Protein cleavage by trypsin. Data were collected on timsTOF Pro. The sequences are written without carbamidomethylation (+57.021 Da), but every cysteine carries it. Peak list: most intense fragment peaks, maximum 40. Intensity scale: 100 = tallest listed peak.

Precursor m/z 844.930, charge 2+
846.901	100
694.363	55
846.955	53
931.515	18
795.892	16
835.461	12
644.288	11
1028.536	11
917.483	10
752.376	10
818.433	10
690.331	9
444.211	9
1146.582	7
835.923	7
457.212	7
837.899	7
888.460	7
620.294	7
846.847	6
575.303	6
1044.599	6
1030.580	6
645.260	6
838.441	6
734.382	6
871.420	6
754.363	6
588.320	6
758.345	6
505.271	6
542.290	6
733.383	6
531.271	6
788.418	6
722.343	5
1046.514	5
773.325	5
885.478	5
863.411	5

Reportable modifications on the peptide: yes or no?
The answer is no.

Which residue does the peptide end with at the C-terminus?
Lysine [K].

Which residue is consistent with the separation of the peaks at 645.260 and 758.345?
Gap 113.085: leucine or isoleucine (L/I), residue mass 113.084.

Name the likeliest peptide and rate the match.
- VSDPDMILKDDDVVK [99%]

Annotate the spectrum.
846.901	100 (unassigned)
694.363	55 (y12 2+)
846.955	53 (unassigned)
931.515	18 (y8)
795.892	16 (unassigned)
835.461	12 (unassigned)
644.288	11 (unassigned)
1028.536	11 (unassigned)
917.483	10 (unassigned)
752.376	10 (unassigned)
818.433	10 (y7)
690.331	9 (y6)
444.211	9 (unassigned)
1146.582	7 (unassigned)
835.923	7 (p-H2O 2+)
457.212	7 (internal-PDMI)
837.899	7 (unassigned)
888.460	7 (unassigned)
620.294	7 (unassigned)
846.847	6 (unassigned)
575.303	6 (y5)
1044.599	6 (y9)
1030.580	6 (unassigned)
645.260	6 (b6)
838.441	6 (unassigned)
734.382	6 (unassigned)
871.420	6 (b8)
754.363	6 (unassigned)
588.320	6 (y10 2+)
758.345	6 (b7)
505.271	6 (unassigned)
542.290	6 (unassigned)
733.383	6 (unassigned)
531.271	6 (unassigned)
788.418	6 (unassigned)
722.343	5 (b13 2+)
1046.514	5 (unassigned)
773.325	5 (unassigned)
885.478	5 (unassigned)
863.411	5 (unassigned)

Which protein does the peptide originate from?
Peptidase M24 domain-containing protein (XAT740_LOCUS58698, A0A816G6S3, Adineta ricciae), residues 108 to 122; the same sequence is also encoded elsewhere (other genes: 6).

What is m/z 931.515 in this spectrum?
At m/z 931.515 the ion is y8, which denotes the last 8 residues (LKDDDVVK), charge 1+.

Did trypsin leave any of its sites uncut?
Total missed: 1 (after K9).